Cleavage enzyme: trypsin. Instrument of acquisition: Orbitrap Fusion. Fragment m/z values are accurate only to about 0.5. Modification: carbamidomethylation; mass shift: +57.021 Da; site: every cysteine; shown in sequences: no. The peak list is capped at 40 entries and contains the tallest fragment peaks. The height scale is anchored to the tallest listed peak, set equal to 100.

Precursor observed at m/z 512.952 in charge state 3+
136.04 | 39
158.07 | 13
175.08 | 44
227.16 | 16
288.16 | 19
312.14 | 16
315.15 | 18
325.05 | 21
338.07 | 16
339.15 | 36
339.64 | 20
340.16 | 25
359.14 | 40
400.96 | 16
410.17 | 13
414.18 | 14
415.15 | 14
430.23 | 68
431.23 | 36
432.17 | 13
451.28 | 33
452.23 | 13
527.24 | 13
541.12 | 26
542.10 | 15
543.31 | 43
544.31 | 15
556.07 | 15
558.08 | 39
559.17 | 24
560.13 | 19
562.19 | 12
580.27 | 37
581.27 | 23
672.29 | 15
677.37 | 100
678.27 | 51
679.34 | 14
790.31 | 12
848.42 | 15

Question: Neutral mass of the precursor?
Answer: By the relation M = (m/z − 1.00728) × 3, M is 1535.834 Da.

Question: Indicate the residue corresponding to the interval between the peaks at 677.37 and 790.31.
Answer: The observed gap, 112.94, agrees with the residue mass of leucine or isoleucine (L/I), 113.08.

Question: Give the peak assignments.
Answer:
| m/z | ion |
|---|---|
| 175.08 | y1 +R |
| 338.07 | y2 +Y |
| 451.28 | y3 +L |
| 580.27 | y4 +E |
| 677.37 | y5 +P |
| 790.31 | y6 +L |
| 527.24 | b6 |
| 158.07 | y1-NH3 |
| 562.19 | y4-H2O |
| 410.17 | b5-H2O |
| 339.15 | b4-H2O or y5++ |
| 136.04 | Y immonium |
| 452.23 | y3 isotope |
| 678.27 | y5 isotope |

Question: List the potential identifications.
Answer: IAATAVYGLPELYR (almost certain)